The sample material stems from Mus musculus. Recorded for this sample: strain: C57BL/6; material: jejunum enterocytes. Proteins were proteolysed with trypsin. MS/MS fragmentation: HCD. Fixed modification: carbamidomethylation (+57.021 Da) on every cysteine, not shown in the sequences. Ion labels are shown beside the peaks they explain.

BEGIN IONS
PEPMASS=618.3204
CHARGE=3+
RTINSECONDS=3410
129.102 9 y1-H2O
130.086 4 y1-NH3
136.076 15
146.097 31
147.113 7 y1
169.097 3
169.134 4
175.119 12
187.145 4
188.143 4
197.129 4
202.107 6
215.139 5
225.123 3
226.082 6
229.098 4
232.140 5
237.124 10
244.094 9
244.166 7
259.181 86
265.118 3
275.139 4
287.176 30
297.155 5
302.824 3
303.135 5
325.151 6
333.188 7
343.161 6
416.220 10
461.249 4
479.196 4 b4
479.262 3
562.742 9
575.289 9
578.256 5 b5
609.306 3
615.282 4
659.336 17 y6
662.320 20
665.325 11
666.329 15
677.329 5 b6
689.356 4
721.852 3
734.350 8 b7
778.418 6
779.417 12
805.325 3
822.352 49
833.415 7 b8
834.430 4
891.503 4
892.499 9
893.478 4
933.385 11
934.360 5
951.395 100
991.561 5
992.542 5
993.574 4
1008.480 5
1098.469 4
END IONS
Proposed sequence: (+26)-EGHEVVGVFTIPDKDGK [very low]